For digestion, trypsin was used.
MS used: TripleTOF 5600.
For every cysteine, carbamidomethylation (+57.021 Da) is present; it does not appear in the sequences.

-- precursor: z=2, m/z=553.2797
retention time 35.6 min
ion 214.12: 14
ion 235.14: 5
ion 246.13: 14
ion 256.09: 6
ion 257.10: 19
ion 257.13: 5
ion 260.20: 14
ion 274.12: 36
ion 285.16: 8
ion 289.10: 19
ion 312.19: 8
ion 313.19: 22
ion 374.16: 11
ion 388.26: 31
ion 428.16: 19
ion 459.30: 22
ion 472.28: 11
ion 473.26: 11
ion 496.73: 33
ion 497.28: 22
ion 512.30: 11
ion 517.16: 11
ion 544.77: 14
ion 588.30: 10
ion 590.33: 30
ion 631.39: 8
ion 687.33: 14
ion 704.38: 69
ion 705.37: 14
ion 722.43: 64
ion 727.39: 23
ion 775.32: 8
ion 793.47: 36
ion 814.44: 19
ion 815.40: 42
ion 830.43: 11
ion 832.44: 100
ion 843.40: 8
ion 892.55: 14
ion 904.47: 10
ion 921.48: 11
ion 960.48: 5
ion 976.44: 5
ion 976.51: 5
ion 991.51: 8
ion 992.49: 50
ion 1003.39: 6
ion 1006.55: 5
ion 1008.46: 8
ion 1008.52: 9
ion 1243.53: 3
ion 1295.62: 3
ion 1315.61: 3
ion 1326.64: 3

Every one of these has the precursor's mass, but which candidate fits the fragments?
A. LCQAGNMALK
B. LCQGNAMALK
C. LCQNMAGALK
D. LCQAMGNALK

Final answer: C, LCQNMAGALK.

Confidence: 99%
Peak annotations: 260.20 = y2, 388.26 = y4, 459.30 = y5, 590.33 = y6, 704.38 = y7, 832.44 = y8, 496.73 = y9 2+, 274.12 = b2, 775.32 = b7, 815.40 = y8-NH3, 246.13 = a2, 544.77 = parent-NH3 2+, 289.10 = CQ internal